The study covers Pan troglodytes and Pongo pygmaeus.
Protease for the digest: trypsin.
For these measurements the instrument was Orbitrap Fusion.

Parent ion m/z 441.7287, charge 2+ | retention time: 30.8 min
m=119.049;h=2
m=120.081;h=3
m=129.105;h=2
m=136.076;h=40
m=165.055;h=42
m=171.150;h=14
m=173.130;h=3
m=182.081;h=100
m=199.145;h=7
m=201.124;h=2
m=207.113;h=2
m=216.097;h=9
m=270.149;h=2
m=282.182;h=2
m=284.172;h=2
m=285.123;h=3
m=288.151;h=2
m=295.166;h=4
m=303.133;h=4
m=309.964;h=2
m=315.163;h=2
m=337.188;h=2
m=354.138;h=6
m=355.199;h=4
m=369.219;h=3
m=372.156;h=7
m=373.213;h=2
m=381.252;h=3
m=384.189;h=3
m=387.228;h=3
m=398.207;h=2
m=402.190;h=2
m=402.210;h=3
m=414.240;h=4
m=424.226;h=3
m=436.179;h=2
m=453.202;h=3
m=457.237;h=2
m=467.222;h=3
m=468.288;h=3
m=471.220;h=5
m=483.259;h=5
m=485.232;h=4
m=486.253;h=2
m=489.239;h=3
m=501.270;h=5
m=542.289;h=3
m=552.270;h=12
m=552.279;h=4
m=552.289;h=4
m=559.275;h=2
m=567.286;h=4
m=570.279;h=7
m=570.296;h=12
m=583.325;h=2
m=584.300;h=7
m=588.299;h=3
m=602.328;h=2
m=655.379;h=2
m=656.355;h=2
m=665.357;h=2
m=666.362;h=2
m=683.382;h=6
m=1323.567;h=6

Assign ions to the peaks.
136.076 (immonium Y); 171.150 (a2); 173.130 (int(SI-CO)); 182.081 (y1); 199.145 (b2); 201.124 (int(SI)); 216.097 (int(SQ)); 295.166 (y2); 303.133 (int(SQS)); 414.240 (b4); 483.259 (b5-H2O); 501.270 (b5); 570.296 (b6-H2O); 588.299 (b6); 683.382 (b7-H2O)

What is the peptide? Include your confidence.
VVSQSSIY
Probability: 98%

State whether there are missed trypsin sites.
No.

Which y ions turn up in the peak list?
y1 and y2.

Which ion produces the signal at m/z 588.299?
The peak at m/z 588.299 belongs to b6, i.e. the first 6 residues (VVSQSS), charge 1+.